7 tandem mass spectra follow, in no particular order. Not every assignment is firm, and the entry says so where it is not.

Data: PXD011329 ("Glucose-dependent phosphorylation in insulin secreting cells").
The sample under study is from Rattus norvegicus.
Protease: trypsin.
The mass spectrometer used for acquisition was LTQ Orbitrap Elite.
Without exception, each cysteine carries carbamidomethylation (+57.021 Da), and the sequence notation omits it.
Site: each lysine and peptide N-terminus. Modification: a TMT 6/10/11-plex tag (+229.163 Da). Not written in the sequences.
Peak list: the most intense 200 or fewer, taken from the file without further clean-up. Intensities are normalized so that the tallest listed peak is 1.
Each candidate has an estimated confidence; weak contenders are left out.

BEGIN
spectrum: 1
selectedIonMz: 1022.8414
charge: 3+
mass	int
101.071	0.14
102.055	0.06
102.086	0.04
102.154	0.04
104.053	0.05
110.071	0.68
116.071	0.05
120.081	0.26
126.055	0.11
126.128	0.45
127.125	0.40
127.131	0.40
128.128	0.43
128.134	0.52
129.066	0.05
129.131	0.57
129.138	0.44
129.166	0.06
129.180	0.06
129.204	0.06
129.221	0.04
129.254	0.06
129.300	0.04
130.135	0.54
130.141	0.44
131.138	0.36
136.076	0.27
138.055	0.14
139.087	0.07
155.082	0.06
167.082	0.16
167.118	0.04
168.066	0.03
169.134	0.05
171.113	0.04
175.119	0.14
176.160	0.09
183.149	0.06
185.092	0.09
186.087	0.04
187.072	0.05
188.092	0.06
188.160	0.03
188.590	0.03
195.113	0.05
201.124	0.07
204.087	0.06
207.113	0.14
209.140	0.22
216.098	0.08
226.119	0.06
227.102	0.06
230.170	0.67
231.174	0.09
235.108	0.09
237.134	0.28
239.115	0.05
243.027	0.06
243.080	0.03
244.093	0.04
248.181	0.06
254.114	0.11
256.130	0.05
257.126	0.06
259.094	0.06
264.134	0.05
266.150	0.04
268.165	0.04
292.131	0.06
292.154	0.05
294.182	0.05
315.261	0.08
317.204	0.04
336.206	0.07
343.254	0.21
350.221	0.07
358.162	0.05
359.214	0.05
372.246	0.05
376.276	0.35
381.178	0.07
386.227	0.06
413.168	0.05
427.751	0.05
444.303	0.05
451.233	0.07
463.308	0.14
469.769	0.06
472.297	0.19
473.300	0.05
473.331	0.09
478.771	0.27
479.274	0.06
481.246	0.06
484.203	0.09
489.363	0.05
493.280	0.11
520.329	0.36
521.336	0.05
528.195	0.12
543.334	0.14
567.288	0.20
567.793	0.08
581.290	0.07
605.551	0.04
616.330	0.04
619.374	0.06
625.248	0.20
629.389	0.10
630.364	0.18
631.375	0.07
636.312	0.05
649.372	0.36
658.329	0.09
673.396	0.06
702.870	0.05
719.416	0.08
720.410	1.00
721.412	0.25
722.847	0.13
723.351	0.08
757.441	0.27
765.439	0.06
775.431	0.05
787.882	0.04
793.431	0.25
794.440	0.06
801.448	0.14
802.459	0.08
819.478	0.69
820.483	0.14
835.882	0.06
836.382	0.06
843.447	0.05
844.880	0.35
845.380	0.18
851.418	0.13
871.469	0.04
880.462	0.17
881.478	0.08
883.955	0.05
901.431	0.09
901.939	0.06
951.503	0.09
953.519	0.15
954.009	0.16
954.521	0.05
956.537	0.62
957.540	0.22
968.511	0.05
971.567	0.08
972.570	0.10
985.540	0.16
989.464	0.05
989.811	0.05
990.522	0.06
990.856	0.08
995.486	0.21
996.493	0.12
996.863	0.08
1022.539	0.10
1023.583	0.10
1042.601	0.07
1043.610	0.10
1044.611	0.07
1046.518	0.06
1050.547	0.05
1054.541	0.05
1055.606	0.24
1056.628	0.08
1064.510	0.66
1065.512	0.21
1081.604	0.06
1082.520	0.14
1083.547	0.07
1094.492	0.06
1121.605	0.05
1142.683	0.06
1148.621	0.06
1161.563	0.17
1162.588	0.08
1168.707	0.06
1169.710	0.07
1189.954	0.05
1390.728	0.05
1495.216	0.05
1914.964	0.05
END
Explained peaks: -
Best hit: no reliable match

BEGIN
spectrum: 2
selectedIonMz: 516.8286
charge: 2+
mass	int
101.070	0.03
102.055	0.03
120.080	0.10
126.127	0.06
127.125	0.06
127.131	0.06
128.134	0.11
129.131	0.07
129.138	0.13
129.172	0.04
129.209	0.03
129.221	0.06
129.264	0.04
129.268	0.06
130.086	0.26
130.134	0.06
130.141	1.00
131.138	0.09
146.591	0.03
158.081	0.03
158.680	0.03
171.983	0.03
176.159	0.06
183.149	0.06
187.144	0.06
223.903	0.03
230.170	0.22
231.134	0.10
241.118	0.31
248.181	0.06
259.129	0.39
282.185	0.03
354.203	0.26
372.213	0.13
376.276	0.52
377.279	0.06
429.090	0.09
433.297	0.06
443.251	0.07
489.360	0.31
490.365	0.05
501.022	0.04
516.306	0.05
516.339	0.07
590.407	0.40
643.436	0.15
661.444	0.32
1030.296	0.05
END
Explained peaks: -
Best hit: unknown

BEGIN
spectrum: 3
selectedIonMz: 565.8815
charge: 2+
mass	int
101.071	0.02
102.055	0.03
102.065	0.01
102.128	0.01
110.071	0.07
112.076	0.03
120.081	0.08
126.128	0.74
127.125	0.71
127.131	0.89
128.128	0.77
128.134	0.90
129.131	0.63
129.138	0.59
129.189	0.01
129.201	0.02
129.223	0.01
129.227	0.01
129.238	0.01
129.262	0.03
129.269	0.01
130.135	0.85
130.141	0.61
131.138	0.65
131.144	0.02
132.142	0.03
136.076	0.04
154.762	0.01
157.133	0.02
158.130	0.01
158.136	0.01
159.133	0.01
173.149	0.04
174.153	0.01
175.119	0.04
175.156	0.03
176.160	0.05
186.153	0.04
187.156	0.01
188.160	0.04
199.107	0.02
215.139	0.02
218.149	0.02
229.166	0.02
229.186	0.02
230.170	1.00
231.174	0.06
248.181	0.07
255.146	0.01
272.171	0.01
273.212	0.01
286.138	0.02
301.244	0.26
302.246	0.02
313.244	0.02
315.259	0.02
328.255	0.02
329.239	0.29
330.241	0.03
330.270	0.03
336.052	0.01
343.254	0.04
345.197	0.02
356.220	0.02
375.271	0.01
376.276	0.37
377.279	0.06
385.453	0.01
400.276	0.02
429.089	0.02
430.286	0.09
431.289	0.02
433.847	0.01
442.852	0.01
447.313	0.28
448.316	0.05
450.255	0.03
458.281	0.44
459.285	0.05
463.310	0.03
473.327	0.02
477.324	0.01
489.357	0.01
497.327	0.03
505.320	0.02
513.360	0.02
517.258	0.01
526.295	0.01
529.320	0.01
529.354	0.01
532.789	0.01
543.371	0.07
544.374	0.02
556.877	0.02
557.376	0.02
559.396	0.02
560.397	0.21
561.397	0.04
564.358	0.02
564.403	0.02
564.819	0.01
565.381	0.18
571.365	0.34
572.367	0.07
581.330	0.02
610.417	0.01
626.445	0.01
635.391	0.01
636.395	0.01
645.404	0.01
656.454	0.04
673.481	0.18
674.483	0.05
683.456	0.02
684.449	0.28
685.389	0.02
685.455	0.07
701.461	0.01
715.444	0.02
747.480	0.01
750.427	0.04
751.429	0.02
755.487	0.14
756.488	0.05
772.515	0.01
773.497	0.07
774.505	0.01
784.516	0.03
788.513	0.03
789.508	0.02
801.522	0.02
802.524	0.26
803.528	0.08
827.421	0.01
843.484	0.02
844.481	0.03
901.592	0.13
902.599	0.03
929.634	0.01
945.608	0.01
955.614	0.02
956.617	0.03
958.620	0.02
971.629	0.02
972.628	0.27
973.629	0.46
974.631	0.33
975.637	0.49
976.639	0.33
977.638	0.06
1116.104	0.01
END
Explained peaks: -
Best hit: no confident match

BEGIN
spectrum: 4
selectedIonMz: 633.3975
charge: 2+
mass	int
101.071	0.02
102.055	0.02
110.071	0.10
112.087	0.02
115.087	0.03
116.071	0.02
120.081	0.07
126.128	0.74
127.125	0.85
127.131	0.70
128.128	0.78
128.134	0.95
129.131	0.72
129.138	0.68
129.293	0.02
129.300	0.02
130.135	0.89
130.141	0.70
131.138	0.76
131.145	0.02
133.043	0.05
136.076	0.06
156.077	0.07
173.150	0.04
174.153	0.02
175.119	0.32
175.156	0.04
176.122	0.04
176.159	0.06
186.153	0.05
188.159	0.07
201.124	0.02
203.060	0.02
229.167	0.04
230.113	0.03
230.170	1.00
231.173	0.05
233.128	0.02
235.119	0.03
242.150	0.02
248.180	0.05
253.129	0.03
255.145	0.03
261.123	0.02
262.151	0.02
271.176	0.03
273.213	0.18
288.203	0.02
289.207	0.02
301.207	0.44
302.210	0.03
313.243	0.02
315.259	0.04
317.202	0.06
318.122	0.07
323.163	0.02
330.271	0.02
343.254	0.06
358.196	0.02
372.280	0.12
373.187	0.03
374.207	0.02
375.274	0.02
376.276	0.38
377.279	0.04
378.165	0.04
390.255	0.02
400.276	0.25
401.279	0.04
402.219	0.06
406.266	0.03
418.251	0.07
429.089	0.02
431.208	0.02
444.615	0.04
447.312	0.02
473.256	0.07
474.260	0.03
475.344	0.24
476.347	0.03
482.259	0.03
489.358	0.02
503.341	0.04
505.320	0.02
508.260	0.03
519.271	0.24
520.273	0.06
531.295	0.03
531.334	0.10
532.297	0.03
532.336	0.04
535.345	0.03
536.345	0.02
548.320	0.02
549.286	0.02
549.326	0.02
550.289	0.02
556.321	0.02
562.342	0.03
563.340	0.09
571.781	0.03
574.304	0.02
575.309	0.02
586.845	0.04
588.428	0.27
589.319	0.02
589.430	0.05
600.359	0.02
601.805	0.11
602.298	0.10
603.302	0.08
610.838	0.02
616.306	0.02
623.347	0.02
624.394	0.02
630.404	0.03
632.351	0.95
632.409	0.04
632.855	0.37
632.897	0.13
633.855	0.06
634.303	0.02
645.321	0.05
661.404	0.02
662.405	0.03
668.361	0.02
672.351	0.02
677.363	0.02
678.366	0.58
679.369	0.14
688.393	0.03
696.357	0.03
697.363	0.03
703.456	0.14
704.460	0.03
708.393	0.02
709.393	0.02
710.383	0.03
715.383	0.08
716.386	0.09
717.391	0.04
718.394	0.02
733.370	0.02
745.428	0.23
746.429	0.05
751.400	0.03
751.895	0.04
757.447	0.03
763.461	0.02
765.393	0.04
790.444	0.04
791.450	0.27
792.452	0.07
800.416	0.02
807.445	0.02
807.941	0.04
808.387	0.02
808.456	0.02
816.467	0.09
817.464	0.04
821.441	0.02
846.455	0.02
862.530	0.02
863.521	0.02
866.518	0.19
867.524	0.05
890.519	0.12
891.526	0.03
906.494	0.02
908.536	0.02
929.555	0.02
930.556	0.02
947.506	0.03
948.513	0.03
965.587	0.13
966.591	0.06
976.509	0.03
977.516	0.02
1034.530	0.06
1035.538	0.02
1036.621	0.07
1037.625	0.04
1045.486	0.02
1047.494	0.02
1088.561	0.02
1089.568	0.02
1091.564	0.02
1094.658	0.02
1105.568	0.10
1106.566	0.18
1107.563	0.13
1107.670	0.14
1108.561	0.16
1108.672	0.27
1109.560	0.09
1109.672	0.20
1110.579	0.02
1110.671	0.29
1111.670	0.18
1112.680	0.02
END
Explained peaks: -
Best hit: unidentified

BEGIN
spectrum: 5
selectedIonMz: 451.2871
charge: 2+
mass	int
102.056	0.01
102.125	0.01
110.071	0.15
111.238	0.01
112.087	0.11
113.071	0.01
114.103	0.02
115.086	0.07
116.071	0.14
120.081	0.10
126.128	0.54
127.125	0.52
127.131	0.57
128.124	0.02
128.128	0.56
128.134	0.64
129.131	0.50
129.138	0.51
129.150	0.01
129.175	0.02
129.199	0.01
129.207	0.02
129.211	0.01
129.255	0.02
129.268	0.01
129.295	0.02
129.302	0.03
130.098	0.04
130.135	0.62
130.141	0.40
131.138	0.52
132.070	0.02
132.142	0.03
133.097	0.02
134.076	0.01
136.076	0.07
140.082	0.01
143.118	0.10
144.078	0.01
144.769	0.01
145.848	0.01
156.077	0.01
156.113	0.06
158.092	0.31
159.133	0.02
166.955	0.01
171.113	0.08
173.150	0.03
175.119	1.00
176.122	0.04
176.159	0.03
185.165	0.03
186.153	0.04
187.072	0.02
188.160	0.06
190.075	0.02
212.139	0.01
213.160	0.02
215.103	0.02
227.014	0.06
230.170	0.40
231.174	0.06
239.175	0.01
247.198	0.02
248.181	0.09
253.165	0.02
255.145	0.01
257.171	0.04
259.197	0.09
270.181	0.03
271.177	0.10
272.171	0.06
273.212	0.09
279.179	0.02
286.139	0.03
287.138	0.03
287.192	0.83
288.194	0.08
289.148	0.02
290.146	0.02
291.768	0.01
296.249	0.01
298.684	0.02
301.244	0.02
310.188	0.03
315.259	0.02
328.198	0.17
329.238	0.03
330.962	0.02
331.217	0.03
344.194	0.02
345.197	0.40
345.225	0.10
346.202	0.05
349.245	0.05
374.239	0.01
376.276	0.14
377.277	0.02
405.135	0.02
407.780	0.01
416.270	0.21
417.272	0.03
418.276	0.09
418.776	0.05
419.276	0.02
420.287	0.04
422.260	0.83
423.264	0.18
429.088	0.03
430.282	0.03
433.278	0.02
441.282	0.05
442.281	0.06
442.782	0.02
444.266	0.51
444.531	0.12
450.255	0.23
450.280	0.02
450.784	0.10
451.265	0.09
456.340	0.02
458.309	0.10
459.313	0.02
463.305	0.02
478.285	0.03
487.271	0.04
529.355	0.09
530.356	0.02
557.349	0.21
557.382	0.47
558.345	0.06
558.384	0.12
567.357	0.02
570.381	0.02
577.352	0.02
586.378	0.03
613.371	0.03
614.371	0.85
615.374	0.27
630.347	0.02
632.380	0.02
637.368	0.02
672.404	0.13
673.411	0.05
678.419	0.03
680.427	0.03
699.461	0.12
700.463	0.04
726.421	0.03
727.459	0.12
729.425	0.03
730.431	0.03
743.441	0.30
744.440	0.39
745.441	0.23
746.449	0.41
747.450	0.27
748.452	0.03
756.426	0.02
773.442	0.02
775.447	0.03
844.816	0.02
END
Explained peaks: -
Best hit: unknown

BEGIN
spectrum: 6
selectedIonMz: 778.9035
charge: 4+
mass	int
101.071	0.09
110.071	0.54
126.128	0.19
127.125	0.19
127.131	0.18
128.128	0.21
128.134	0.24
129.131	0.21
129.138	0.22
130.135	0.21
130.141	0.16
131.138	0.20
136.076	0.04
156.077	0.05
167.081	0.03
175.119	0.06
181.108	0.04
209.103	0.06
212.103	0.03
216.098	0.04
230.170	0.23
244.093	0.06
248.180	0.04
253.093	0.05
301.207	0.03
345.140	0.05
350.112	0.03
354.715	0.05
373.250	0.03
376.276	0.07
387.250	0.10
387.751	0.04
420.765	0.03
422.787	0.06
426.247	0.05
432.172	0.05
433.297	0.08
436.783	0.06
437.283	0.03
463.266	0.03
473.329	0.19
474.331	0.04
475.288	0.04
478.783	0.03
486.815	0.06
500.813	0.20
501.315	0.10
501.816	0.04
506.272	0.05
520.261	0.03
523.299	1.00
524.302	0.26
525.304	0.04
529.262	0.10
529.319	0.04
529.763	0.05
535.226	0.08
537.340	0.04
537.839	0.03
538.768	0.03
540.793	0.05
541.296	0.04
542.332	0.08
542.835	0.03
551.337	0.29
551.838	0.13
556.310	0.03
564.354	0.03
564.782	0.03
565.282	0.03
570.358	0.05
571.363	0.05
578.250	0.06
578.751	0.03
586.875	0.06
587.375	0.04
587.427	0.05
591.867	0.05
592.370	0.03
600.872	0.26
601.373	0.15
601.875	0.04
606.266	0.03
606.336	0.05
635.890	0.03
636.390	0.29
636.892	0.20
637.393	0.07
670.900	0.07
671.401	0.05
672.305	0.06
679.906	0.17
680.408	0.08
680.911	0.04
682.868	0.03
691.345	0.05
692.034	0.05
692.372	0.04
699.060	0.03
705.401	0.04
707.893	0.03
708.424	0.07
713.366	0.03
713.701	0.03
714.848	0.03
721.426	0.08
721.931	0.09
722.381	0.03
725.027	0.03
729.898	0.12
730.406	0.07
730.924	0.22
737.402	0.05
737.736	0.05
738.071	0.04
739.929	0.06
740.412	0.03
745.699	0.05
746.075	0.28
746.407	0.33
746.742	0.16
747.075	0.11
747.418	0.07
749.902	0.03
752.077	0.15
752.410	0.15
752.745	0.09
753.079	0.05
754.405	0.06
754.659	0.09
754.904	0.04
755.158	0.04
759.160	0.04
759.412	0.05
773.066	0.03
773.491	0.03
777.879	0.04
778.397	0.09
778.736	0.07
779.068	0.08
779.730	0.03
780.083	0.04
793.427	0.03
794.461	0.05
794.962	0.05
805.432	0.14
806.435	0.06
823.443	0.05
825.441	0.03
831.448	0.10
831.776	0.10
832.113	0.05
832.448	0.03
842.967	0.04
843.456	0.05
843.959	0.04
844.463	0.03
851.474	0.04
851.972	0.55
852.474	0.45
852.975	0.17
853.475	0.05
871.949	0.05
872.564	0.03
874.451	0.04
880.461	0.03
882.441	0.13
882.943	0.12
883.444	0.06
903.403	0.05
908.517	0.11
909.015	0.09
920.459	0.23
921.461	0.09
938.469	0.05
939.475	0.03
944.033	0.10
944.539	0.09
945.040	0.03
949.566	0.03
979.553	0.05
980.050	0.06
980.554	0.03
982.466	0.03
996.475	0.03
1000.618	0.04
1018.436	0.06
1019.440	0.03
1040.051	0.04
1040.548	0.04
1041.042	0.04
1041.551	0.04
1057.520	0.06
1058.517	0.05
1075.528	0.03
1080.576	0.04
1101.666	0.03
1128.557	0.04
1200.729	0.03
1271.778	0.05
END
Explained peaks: {"175.119": "y1+ +R", "426.247": "y4+ +PGP", "523.299": "y5+ +P", "903.403": "y9+", "587.427": "b1+ +K", "773.491": "b3+ +GE", "387.250": "b3++", "872.564": "b4+ +V", "436.783": "b4++", "1000.618": "b5+ +Q", "500.813": "b5++", "1101.666": "b6+ +T", "551.337": "b6++", "1200.729": "b7+ +V", "600.872": "b7++", "1271.778": "b8+ +A", "636.390": "b8++", "679.906": "b9++ +S", "794.461": "b11++ +TQ", "851.972": "b12++ +D", "908.517": "b13++ +L", "944.033": "b14++ +A", "979.553": "b15++ +A", "699.060": "b16+++ +H", "506.272": "y5-NH3+", "606.336": "y6-H3PO4+", "805.432": "y9-H3PO4+", "542.332": "b6-H2O++", "591.867": "b7-H2O++", "670.900": "b9-H2O++", "721.426": "b10-H2O++", "842.967": "b12-H2O++", "843.456": "b12-NH3++", "181.108": "internal AH-CO", "209.103": "internal AH", "216.098": "internal QD-CO", "244.093": "internal QD", "345.140": "internal TQD", "350.112": "internal AT(+79.97)P", "432.172": "internal STQD", "101.071": "Q immonium", "110.071": "H immonium", "230.170": "cleaved tag", "126.128": "reporter ion", "127.125": "reporter ion", "127.131": "reporter ion", "128.128": "reporter ion", "128.134": "reporter ion", "129.131": "reporter ion", "129.138": "reporter ion", "130.135": "reporter ion", "130.141": "reporter ion", "131.138": "reporter ion", "387.751": "b3++ isotope", "437.283": "b4++ isotope", "501.315": "b5++ isotope", "501.816": "b5++ 2nd isotope", "524.302": "y5+ isotope", "525.304": "y5+ 2nd isotope", "542.835": "b6-H2O++ isotope", "551.838": "b6++ isotope", "592.370": "b7-H2O++ isotope", "601.373": "b7++ isotope", "601.875": "b7++ 2nd isotope", "636.892": "b8++ isotope", "637.393": "b8++ 2nd isotope", "671.401": "b9-H2O++ isotope", "680.408": "b9++ isotope", "680.911": "b9++ 2nd isotope", "721.931": "b10-H2O++ isotope", "794.962": "b11++ isotope", "806.435": "y9-H3PO4+ isotope", "843.959": "b12-NH3++ isotope", "844.463": "b12-NH3++ 2nd isotope", "852.474": "b12++ isotope", "852.975": "b12++ 2nd isotope", "853.475": "b12++ 3rd isotope", "909.015": "b13++ isotope", "944.539": "b14++ isotope", "945.040": "b14++ 2nd isotope", "980.050": "b15++ isotope", "980.554": "b15++ 2nd isotope"}
Best hit: KGEVQTVASTQDLAAHNGAAT(+79.97)PPGPR at M+1, high

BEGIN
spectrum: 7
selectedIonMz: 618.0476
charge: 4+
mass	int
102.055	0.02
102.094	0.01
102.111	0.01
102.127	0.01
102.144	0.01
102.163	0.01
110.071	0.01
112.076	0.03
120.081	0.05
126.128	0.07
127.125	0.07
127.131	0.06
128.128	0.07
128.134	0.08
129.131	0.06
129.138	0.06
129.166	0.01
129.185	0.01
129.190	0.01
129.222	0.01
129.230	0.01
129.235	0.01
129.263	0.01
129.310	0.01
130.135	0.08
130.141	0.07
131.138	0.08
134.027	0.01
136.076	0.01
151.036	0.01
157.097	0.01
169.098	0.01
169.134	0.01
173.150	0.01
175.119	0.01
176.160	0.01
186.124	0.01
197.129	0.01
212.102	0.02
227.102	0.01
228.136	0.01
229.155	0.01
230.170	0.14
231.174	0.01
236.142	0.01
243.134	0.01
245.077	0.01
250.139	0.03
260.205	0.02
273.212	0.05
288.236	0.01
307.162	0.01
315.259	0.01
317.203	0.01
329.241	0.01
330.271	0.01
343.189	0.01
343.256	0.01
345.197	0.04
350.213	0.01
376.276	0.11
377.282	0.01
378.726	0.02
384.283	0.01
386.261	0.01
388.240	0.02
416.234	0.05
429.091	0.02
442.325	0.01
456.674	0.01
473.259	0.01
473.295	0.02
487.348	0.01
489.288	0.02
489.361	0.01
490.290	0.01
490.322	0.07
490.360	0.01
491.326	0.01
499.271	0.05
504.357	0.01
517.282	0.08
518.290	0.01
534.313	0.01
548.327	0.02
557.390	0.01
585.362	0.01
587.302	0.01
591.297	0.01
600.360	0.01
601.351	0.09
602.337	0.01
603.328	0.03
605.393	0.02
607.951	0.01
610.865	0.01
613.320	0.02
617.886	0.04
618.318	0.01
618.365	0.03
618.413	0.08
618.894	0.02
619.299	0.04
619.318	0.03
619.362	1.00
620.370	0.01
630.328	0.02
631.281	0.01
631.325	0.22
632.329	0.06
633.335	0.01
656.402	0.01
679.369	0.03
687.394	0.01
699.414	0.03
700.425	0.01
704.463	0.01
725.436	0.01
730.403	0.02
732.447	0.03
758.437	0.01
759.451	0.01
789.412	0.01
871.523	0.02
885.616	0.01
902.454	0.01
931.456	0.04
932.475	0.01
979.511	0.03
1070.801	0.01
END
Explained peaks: -
Best hit: no confident match